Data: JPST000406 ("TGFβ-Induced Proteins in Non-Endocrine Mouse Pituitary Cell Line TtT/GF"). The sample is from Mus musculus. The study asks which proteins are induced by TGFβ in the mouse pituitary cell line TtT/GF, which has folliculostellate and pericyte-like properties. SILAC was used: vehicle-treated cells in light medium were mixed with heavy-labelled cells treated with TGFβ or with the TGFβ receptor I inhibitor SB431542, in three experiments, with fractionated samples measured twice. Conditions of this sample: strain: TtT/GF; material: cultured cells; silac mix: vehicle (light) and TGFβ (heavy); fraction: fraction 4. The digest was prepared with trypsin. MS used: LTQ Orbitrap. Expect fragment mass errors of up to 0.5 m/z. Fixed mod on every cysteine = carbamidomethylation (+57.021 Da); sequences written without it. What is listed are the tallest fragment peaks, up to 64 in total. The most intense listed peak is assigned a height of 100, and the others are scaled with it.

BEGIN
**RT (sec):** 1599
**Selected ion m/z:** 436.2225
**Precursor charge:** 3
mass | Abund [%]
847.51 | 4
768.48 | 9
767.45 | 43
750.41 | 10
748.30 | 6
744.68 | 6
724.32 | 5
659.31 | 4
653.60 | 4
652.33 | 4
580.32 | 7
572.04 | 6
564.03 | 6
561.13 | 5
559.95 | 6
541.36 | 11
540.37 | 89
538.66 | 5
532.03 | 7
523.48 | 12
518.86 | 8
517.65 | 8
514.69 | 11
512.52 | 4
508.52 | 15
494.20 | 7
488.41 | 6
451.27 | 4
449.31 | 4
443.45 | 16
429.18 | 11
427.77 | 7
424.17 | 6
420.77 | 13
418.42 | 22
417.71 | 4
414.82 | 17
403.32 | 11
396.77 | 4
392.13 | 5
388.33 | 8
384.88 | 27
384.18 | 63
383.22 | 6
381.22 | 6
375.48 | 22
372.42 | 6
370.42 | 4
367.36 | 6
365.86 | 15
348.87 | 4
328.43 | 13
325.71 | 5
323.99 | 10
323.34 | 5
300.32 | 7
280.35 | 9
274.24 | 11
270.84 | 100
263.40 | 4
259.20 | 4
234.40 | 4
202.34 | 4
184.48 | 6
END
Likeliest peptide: CLK[Label:13C(6)]DEDPYVR[Label:13C(6)] - 99%
Modifications: a heavy SILAC label on K3 and a heavy SILAC label on R10
Chemical formula: C43[13C]12H87N15O19S
Monoisotopic mass: 1305.6426 Da
Matched intensity: 57%
Bond coverage: 6 of 9
Order not fixed by the main ion series: C1-L2, K3-E5
Fragment matches:
  270.84 y4++
  274.24 b2
  280.35 y2
  328.43 y5++
  375.48 b6-H2O++
  384.18 b6++
  443.45 y3
  508.52 y8-H2O++
  514.69 b8++
  523.48 b4 or y4-NH3
  540.37 y4
  541.36 y4 iso1
  564.03 b9++
  652.33 b5
  750.41 b6-NH3
  767.45 b6
  768.48 b6 iso1